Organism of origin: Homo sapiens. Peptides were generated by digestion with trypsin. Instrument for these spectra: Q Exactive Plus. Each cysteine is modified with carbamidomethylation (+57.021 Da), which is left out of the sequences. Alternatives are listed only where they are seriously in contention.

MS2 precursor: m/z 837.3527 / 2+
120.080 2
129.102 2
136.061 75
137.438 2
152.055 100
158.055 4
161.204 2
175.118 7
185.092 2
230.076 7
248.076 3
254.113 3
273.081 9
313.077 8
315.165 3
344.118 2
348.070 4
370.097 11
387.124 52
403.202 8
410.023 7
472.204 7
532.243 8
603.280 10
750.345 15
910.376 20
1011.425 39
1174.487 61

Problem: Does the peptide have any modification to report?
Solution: Yes, modified as follows: carbamylation on the N-terminus.

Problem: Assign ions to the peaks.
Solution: [(175.118, "y1"), (403.202, "y3"), (532.243, "y4"), (603.280, "y5"), (750.345, "y6"), (910.376, "y7"), (1011.425, "y8"), (1174.487, "y9"), (158.055, "b1"), (273.081, "b2"), (387.124, "b4"), (313.077, "b3-NH3"), (370.097, "b4-NH3"), (230.076, "int. DGG"), (120.080, "imm(F)")]

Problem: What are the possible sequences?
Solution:
1. (carb)-NDGGIYTCFAENNR, 85%
2. something else, 15%

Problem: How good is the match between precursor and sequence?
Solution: The error is +0.5 ppm relative to the theoretical m/z of 837.3523.